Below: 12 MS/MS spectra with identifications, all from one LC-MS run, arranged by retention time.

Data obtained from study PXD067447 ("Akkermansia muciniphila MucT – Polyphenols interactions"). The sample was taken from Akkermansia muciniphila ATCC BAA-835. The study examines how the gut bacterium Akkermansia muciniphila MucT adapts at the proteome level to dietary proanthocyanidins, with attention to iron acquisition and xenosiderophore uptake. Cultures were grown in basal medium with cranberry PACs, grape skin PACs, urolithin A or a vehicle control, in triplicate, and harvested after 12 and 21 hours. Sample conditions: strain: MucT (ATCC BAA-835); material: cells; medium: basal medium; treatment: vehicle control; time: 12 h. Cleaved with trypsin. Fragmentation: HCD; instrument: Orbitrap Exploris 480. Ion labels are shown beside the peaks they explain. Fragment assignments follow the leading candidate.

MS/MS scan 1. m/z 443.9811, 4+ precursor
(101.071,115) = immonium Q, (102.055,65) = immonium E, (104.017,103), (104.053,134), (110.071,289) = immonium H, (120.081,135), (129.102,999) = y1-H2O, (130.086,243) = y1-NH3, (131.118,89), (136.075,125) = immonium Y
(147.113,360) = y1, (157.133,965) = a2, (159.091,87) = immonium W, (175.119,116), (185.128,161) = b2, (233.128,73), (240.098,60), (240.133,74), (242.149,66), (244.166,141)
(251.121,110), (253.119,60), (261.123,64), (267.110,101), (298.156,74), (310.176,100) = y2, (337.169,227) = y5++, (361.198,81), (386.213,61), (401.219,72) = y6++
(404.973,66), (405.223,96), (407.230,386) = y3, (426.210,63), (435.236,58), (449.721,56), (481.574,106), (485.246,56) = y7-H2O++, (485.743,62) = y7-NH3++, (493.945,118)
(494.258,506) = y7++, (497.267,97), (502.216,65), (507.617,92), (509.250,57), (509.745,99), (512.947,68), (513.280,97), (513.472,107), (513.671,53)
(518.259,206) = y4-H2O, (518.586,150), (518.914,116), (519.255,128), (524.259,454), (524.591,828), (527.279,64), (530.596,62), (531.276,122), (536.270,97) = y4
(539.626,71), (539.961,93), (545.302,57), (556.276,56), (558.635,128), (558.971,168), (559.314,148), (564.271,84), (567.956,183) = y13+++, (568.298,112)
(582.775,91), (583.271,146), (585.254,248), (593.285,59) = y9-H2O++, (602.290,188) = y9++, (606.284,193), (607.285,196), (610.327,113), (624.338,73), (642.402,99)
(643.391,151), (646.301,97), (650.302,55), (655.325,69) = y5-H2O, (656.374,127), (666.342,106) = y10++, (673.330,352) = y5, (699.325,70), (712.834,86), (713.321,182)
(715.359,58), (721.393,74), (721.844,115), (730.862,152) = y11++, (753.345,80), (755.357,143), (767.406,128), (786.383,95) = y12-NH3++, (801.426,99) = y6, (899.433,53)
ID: ALQEKTDWKHEPYK
Confidence: 0.99
Runners-up: none found

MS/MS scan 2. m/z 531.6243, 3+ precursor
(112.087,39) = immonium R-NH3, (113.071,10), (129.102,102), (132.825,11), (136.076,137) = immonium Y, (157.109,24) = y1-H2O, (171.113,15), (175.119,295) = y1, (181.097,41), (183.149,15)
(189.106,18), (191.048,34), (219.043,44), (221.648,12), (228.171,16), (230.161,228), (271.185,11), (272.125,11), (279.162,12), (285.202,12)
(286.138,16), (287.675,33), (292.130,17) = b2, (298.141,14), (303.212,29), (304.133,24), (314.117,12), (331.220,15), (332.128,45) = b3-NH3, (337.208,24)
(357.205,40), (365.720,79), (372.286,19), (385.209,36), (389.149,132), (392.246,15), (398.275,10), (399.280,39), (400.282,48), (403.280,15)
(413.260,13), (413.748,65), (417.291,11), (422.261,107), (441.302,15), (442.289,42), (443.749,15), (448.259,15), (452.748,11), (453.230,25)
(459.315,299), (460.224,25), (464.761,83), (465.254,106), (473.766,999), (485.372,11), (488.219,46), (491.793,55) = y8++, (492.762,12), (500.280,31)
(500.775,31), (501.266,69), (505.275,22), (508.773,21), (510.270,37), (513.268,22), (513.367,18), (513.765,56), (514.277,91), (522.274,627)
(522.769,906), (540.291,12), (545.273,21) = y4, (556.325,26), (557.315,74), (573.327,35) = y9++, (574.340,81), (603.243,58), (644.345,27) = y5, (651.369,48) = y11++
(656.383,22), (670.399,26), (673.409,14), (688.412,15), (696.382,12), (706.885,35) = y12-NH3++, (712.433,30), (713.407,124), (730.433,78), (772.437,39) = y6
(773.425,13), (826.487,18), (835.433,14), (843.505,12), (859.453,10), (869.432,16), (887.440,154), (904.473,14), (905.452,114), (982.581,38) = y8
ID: YQGVYPIKVNQQR
Confidence: 0.90
Runners-up: none found

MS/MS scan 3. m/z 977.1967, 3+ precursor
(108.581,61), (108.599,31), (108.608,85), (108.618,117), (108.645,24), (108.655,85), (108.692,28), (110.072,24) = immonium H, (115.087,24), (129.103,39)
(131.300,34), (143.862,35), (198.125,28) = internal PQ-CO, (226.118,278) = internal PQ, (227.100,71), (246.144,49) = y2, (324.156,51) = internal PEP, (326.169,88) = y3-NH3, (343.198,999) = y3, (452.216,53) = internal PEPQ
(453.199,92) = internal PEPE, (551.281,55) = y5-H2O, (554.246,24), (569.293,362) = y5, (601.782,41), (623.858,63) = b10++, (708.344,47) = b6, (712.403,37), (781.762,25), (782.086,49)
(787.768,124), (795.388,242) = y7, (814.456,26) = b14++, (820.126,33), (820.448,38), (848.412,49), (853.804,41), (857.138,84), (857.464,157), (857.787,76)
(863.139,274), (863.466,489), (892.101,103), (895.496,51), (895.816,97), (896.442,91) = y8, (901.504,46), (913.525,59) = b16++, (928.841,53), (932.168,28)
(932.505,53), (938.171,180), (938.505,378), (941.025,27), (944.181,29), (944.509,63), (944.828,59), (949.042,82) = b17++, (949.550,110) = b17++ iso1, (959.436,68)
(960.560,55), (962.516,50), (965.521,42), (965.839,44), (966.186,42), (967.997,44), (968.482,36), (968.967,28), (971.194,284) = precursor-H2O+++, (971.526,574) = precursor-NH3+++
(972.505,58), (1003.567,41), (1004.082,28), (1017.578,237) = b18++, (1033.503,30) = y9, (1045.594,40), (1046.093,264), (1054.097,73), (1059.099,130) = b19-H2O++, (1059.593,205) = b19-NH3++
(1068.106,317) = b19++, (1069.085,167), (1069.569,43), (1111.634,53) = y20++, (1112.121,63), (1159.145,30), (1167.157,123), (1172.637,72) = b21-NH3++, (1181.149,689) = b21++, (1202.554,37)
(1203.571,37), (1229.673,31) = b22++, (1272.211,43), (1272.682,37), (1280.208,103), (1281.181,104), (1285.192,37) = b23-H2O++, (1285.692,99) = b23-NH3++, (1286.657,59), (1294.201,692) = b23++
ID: GYMLKDRLLRPANVVVAHTPEPEPQV
Confidence: 0.90
Runners-up: none found

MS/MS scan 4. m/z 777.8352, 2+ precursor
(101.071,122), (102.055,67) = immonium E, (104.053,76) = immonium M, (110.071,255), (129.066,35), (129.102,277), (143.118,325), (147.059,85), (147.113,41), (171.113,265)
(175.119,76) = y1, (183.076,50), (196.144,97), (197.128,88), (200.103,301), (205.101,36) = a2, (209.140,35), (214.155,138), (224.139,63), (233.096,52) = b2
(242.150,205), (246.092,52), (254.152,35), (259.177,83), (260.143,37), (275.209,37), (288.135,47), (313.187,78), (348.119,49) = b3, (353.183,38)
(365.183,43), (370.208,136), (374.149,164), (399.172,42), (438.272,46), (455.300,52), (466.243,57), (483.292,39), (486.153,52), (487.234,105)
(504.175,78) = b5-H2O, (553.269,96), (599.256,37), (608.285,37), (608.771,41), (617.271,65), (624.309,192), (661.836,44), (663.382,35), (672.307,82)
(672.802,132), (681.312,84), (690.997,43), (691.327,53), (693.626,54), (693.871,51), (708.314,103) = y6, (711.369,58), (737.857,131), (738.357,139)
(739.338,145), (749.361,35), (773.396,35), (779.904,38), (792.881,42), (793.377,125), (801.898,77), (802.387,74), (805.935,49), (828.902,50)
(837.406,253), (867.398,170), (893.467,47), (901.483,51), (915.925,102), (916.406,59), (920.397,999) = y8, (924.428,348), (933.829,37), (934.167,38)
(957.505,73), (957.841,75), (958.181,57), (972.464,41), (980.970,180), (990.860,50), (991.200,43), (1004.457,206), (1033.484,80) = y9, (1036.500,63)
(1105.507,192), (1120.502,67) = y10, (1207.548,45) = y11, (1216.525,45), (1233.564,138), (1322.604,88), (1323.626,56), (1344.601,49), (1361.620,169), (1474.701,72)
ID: MTDSSIPDMMAEAR
Confidence: 0.99
Runners-up: none found

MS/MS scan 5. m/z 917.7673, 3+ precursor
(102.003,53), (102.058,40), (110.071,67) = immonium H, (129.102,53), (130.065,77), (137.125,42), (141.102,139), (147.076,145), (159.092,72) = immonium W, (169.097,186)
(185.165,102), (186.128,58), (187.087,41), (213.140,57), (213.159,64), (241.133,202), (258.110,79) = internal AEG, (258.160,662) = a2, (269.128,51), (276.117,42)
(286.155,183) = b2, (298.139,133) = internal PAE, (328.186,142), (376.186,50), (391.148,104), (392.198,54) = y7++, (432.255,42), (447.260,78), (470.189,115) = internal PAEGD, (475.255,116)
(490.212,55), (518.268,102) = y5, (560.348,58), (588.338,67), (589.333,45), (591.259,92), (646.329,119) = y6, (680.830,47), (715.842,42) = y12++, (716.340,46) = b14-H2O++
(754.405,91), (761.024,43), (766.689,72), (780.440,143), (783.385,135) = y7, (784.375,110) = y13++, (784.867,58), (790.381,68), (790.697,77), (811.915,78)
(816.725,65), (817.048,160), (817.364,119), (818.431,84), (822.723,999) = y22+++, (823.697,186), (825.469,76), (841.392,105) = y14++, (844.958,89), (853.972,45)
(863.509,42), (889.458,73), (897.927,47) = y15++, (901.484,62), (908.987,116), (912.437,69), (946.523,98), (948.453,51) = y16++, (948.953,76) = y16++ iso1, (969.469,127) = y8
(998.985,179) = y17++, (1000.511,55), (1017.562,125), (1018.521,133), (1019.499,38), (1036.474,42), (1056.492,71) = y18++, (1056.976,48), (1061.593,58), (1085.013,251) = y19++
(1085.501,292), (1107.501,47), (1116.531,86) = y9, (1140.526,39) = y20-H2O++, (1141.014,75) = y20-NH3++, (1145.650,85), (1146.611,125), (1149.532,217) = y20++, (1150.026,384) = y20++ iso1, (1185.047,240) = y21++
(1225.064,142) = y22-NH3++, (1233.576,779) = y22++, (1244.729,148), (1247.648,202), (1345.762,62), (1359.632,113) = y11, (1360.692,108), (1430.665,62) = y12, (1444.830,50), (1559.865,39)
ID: WVPAEGDTTINHAGWFWHQGQASR
Confidence: 0.99
Runners-up: none found
Likely also present: VLDFLTKEAKVTVDEQ (2+), giving 147.076 [y1] | 213.159 [b2] | 328.186 [b3] | 391.148 [y3] | 475.255 [b4] | 490.212 [y4] | 588.338 [b5] | 591.259 [y5] | 818.431 [y7] | 889.458 [y8] | 946.523 [b8] | 1017.562 [b9] | 1244.729 [b11] | 1247.648 [y11] | 1559.865 [b14]

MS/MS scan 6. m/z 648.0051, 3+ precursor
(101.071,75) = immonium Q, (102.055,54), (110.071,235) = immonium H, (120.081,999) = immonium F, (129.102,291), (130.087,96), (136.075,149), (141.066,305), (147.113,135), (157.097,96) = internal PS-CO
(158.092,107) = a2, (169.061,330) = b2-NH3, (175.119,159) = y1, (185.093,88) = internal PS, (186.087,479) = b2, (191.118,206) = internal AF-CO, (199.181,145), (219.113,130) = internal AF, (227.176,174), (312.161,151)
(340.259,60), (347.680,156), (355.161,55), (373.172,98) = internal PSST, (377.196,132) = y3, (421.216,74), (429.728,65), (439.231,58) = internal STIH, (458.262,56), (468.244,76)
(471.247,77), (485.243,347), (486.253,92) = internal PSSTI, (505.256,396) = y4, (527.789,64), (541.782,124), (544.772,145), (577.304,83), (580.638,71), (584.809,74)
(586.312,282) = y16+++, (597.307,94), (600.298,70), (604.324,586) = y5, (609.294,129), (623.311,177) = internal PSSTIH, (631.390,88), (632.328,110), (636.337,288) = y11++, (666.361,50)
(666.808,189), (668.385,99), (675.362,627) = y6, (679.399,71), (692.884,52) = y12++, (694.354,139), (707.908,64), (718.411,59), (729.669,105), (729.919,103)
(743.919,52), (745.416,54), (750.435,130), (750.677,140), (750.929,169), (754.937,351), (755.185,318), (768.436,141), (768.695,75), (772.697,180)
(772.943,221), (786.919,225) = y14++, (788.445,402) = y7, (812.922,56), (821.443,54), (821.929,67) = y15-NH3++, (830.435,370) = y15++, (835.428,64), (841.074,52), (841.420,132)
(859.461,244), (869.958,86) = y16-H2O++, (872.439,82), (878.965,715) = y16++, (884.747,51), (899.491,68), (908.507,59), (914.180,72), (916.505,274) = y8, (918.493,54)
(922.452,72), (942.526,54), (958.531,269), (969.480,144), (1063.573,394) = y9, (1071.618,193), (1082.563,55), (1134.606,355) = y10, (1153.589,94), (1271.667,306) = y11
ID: ANPSSTIHAFQLAVQMAR
Confidence: 0.99
Runners-up: none found

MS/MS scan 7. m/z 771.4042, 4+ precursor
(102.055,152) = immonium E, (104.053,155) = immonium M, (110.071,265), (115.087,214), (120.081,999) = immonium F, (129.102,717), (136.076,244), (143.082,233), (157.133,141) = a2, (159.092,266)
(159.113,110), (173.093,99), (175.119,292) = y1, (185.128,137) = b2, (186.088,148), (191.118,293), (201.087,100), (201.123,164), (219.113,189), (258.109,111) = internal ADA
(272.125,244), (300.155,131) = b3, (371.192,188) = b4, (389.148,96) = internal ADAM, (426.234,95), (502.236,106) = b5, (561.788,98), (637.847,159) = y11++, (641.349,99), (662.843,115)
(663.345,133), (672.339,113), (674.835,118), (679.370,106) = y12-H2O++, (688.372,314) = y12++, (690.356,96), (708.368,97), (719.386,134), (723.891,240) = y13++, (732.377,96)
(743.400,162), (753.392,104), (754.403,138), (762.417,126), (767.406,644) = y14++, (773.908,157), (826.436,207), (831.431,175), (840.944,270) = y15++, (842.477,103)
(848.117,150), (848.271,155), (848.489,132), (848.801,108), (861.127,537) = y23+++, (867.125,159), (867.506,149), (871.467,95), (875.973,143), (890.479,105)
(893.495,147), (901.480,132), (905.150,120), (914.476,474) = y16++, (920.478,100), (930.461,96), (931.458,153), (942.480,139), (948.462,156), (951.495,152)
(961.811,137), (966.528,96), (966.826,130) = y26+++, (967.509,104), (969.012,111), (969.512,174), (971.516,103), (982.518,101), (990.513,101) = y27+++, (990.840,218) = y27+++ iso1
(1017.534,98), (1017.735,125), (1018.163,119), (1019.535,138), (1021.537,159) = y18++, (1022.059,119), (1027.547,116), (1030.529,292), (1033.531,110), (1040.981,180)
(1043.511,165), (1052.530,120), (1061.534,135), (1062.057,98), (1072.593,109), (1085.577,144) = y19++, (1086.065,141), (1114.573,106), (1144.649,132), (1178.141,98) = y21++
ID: IADAMPEGKQTLFFSATMSPEISRLVSR
Confidence: 0.90
Runners-up: none found

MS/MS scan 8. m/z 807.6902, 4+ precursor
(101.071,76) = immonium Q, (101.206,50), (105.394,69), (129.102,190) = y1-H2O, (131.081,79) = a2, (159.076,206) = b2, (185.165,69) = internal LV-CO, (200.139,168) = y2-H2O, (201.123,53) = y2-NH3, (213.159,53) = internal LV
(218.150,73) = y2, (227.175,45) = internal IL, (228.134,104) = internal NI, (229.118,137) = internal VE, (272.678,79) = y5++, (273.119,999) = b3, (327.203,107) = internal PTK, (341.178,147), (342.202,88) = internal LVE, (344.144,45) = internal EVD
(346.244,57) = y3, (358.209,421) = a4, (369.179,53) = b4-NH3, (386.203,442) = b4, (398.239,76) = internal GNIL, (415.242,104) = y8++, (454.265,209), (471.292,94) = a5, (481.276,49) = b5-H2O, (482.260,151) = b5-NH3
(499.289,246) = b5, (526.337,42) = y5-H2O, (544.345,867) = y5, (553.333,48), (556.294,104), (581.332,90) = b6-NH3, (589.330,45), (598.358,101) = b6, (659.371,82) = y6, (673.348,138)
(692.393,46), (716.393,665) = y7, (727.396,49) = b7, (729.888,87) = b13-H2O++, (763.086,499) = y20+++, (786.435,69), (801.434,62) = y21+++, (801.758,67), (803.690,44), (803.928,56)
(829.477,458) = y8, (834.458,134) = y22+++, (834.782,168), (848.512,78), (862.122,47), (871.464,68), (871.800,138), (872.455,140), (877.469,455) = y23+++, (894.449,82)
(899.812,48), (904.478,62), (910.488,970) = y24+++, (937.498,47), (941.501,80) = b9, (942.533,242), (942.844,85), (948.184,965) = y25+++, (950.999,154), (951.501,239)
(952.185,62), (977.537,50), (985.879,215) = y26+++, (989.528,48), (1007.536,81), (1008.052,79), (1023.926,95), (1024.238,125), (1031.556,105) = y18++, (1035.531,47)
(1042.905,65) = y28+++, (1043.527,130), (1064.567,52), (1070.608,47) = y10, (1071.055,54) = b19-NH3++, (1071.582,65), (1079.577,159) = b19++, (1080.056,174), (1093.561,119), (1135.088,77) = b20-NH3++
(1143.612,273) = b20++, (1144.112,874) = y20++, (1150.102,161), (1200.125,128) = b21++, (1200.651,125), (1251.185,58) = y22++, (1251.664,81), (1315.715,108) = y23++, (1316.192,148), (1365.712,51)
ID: TGNILVEVDPKYFRPAEVEQLLGDPTKAK
Confidence: 0.99
Runners-up: none found

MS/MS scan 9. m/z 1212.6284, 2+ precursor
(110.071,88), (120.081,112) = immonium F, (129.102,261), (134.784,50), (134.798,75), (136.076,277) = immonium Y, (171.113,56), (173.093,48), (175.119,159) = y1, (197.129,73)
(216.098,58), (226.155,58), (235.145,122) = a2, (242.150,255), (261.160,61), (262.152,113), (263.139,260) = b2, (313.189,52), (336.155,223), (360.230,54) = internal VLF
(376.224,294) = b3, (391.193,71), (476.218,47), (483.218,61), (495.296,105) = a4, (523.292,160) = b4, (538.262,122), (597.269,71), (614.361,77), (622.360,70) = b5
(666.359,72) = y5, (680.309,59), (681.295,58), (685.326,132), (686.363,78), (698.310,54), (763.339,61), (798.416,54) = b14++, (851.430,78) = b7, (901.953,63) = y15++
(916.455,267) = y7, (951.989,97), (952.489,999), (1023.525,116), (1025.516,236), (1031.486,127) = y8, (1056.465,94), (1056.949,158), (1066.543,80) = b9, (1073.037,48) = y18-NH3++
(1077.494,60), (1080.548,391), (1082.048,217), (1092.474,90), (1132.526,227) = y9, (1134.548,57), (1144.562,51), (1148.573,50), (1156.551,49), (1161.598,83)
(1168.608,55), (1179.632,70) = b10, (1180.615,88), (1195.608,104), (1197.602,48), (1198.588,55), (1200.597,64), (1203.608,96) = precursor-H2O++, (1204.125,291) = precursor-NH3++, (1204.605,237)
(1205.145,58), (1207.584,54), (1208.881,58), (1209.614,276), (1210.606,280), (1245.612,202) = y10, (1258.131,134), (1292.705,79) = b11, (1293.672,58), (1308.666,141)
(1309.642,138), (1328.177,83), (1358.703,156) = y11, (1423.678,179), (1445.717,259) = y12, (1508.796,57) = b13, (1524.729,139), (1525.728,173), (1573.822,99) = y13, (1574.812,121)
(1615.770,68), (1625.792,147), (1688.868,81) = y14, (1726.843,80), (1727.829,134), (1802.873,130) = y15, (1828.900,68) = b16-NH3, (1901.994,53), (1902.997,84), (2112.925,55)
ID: YVLFVNDKSLLTDSYSQYLR
Confidence: 0.99
Runners-up: none found
Likely also present: TAYFNTTTTDVEGAPGLFFESR (2+), giving 173.093 [b2] | 262.152 [y2] | 336.155 [b3] | 391.193 [y3] | 538.262 [y4] | 597.269 [b5] | 685.326 [y5] | 698.310 [b6] | 952.489 [y8] | 1023.525 [y9] | 1080.548 [y10] | 1308.666 [y12] | 1423.678 [y13] | 1524.729 [y14]

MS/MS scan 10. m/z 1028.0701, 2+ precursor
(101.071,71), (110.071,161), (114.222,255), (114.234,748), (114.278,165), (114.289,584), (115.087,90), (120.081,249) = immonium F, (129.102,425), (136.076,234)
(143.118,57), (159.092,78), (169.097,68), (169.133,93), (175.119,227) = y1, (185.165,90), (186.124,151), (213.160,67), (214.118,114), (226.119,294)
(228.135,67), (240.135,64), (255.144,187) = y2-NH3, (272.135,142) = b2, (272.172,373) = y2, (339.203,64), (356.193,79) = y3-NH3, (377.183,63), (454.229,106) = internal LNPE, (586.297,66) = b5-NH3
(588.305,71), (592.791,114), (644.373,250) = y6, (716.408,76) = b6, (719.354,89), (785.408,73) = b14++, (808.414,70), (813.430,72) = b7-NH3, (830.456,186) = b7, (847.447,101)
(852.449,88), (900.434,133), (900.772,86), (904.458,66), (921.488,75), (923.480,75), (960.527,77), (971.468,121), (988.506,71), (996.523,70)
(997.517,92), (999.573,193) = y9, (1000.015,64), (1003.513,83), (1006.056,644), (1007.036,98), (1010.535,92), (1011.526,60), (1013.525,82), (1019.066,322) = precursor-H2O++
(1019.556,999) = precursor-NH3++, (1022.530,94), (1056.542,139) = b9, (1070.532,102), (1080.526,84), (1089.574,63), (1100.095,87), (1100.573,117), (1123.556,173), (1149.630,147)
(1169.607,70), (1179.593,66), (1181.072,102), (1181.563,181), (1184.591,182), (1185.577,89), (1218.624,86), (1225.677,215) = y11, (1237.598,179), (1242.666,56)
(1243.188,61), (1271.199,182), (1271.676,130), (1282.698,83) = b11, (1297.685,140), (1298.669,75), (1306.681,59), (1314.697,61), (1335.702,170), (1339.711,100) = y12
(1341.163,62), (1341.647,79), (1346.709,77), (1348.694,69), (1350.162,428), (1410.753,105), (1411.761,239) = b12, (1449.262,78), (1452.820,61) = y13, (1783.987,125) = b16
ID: RDLFALNPELLEASITPR
Confidence: 0.99
Runners-up: none found
Likely also present: NVYPHQIAFNLLPQIDSFTENGYTKEELKMLNEGR (4+), giving 214.118 [b2] | 377.183 [b3] | 588.305 [y5] | 719.354 [y6] | 847.447 [y7] | 960.527 [y8] | 1089.574 [y9] | 1184.591 [b10] | 1346.709 [y11] | 1410.753 [b12]

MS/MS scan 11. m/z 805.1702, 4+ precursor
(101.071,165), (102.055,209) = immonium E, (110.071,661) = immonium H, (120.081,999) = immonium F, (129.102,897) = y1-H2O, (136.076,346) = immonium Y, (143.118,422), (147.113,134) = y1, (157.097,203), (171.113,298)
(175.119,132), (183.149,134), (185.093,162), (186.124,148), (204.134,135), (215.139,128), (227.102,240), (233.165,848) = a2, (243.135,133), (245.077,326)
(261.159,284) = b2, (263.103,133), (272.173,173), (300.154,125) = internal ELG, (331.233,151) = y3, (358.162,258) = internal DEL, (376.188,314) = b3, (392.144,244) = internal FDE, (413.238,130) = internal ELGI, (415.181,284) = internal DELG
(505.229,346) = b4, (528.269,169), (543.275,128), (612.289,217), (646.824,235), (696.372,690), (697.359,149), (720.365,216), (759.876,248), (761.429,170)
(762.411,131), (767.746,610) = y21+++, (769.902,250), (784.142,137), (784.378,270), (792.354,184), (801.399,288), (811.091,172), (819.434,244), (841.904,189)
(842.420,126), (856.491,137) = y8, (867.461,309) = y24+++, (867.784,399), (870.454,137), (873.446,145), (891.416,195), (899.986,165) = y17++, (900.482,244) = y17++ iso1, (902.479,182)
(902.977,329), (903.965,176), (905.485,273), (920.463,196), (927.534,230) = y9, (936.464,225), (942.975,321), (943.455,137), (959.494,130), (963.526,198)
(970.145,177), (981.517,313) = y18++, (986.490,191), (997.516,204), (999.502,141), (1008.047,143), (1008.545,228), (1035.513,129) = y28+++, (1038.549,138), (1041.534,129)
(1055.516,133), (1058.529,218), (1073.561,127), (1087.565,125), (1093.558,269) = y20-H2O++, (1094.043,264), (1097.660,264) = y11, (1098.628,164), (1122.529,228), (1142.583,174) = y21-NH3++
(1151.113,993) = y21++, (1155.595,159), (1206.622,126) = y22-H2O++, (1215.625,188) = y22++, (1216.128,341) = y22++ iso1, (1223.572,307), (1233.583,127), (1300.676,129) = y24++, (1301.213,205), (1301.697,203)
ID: LFDELGIEPEIYHLNEAHGLAAAFHVLAK
Confidence: 0.99
Runners-up: none found
Likely also present: SPKTEVIDGVEHFVVSCGITSDSHPFFTGK (4+), giving 185.093 [b2] | 204.134 [y2] | 543.275 [b5] | 696.372 [y6] | 870.454 [b8] | 920.463 [y8] | 1223.572 [y11]

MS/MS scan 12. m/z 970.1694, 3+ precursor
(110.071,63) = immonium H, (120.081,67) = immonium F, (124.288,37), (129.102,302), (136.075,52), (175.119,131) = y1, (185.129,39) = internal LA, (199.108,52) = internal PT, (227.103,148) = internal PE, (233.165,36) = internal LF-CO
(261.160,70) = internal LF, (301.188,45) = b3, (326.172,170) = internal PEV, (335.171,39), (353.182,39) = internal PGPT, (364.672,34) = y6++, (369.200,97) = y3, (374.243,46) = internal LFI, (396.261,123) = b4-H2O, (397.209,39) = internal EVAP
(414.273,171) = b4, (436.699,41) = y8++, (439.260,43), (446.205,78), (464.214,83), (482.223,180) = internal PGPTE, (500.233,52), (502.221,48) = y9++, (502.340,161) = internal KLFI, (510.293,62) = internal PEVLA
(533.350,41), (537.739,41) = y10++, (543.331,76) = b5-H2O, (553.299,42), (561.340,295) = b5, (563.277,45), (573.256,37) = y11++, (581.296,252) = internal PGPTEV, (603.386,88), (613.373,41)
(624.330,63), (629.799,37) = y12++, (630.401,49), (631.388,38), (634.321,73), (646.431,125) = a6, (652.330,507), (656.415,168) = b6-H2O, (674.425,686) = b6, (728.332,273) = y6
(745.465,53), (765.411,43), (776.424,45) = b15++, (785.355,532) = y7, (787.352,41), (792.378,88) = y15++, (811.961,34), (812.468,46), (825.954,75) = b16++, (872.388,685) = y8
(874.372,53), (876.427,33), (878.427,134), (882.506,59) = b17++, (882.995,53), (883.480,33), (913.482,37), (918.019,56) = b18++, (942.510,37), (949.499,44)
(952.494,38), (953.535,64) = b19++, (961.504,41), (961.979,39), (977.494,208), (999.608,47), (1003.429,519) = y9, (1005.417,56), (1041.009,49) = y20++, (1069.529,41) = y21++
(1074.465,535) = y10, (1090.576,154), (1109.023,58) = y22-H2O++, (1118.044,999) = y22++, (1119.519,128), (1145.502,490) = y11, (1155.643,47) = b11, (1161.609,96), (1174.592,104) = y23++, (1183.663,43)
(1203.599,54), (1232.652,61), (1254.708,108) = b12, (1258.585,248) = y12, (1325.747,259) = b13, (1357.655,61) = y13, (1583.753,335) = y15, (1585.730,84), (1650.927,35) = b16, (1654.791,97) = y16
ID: ATKLFIPGPTEVAPEVLAAMSGPMMGHR
Confidence: 0.99
Runners-up: none found